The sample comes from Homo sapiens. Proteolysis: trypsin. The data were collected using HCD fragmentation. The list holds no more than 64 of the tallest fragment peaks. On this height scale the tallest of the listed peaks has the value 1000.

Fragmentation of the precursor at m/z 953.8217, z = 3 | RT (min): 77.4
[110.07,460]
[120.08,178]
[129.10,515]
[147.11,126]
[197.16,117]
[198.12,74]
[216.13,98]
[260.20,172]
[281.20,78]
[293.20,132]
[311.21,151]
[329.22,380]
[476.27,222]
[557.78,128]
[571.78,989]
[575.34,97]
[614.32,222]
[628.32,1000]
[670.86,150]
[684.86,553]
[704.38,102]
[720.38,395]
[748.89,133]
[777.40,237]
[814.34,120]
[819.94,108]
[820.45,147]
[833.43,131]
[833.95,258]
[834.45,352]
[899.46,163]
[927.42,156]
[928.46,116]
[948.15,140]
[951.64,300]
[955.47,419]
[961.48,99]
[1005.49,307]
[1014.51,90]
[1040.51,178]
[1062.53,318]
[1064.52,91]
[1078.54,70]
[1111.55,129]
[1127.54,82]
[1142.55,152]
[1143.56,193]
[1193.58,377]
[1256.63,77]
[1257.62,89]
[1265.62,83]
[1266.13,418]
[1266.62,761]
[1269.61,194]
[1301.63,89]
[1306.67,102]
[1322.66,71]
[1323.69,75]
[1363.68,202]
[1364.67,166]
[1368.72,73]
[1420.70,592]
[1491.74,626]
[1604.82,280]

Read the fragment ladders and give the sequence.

Neutral mass 2858.443 Da (precursor m/z 953.8217, 3+).

y ions: C-terminus first, starting mass water plus a proton (19.018):
y1 147.11: +128.09 = K
y2 260.20: +113.09 = L/I
y4 476.27: +216.07 = a gap that may be D + T, or E + S (this step gives no order)
y5 575.34: +99.07 = V
y6 704.38: +129.04 = E
y7 833.43: +129.05 = E
y8 961.48: +128.05 = Q
y9 1062.53: +101.05 = T
y10 1193.58: +131.05 = M
y11 1306.67: +113.09 = L/I
y12 1363.68: +57.01 = G
y13 1420.70: +57.02 = G
y14 1491.74: +71.04 = A
y15 1604.82: +113.08 = L/I
Between the last y ion and the whole peptide (MH+): 1254.63 = a stretch that the mass alone does not identify

With a proton (1.007) as the starting point, the b ladder from the N-terminus reads:
b2 216.13: +215.12 = a gap that may be K + S (this step gives no order)
b3 329.22: +113.09 = L/I
b(n) 1005.49: +676.27 = a stretch that the mass alone does not identify
b(n) 1142.55: +137.06 = H
b(n) 1368.72: +226.17 = maybe L/I + L/I

The complement of y 1604.82 lies 113.09 from b 1142.55: L/I

That gives {215.12}L{676.27}HLLAGGLMTQEEV{216.07}LK; these steps do not settle the rest. Mass does not tell L from I, so L stands for either.

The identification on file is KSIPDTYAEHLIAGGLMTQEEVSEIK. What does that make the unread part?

KS accounts for the 215.12 gap (calc. 215.127).
PDTYAE accounts for the 676.27 gap (calc. 676.270).
SE accounts for the 216.07 gap (calc. 216.075).
Its calculated mass is 2858.437 Da, and the precursor gives 2858.443.

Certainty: 0.99
Fragment ions: 147.11 -> y1 | 260.20 -> y2 | 476.27 -> y4 | 575.34 -> y5 | 704.38 -> y6 | 833.43 -> y7 | 961.48 -> y8 | 1062.53 -> y9 | 1193.58 -> y10 | 1306.67 -> y11 | 1363.68 -> y12 | 1420.70 -> y13 | 1491.74 -> y14 | 1604.82 -> y15 | 1266.13 -> y23 2+ | 1322.66 -> y24 2+ | 216.13 -> b2 | 329.22 -> b3 | 1005.49 -> b9 | 1142.55 -> b10 | 571.78 -> b10 2+ | 628.32 -> b11 2+ | 1368.72 -> b12 | 684.86 -> b12 2+ | 720.38 -> b13 2+ | 748.89 -> b14 2+ | 777.40 -> b15 2+ | 833.95 -> b16 2+ | 899.46 -> b17 2+ | 1078.54 -> b20 2+ | 129.10 -> y1-H2O | 1257.62 -> y23-NH3 2+ | 198.12 -> b2-H2O | 311.21 -> b3-H2O | 948.15 -> precursor-NH3 3+ | 110.07 -> imm H | 834.45 -> b16 2+ M+1